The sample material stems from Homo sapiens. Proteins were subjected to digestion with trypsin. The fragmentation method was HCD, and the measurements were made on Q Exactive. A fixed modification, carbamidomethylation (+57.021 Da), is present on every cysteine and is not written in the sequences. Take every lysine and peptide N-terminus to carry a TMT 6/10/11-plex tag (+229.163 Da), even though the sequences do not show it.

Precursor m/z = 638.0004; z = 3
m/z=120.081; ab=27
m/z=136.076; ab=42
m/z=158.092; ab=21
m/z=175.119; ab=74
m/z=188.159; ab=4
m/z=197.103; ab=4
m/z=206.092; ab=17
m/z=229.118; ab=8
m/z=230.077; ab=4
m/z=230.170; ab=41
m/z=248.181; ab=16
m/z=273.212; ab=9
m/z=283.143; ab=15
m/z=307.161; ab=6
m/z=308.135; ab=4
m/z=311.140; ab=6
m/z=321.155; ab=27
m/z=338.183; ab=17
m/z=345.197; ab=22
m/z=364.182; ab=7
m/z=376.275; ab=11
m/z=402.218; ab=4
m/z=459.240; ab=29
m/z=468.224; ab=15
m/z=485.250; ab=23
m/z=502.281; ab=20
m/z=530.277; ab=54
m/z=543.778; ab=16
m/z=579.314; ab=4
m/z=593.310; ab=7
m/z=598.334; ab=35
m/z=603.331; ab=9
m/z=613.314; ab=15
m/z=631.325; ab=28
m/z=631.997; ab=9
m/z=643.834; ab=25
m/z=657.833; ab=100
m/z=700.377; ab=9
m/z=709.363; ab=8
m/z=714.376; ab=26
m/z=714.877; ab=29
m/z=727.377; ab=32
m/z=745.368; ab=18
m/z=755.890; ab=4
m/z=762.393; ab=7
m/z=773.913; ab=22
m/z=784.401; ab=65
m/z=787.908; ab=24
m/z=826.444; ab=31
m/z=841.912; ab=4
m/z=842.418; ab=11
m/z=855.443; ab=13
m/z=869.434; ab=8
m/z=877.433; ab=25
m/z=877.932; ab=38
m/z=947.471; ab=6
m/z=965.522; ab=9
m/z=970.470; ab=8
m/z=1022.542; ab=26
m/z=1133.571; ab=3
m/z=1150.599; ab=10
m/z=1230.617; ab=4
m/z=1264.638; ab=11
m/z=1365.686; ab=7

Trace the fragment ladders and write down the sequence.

With m/z 638.0004 and charge 3+, the precursor has a neutral mass of 1910.979 Da.

y fragments, read from the C-terminus, starting with one water and one proton (19.018):
y1 175.119: +156.101 = R
y2 338.183: +163.064 = Y
y3 485.250: +147.067 = F
y4 598.334: +113.084 = L/I
y5 727.377: +129.043 = E
y6 826.444: +99.067 = V
Whole peptide (MH+) minus the last y ion: 1085.54 = a gap that this step does not resolve

Start at 1.007 (a proton) and follow the b series from the N-terminus:
b1 345.197: +344.190 = D with the terminal +229.16
b2 402.218: +57.021 = G
b3 459.240: +57.022 = G
b4 530.277: +71.037 = A
b5 631.325: +101.048 = T
b6 745.368: +114.043 = N

Joining the ladders at b 745.368 and y 826.444: 341.18 = a gap that this step does not resolve

Partial sequence: DGGATN(341.18 Da)VELFYR. Mass does not tell L from I, so L stands for either.

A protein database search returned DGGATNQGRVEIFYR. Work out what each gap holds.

The gap of 341.18 is QGR, calculated 341.181.
The peptide's calculated mass is 1910.980 Da.

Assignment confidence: 99%
Annotated peaks:
mz,ion
175.12,y1
338.18,y2
485.25,y3
598.33,y4
727.38,y5
826.44,y6
755.89,y13 2+
784.40,y14 2+
345.20,b1
402.22,b2
459.24,b3
530.28,b4
631.33,b5
745.37,b6
543.78,b9 2+
593.31,b10 2+
657.83,b11 2+
714.38,b12 2+
787.91,b13 2+
869.43,b14 2+
158.09,y1-NH3
321.16,y2-NH3
468.22,y3-NH3
709.36,y5-H2O
965.52,y7-NH3
1022.54,y8-NH3
1150.60,y9-NH3
1264.64,y10-NH3
1365.69,y11-NH3
613.31,b5-H2O
502.28,a4
603.33,a5
632.00,parent-H2O 3+
229.12,int. VE
283.14,int. FY-CO
311.14,int. FY
120.08,imm(F)
136.08,imm(Y)
230.17,cleaved tag
714.88,b12 2+ 13C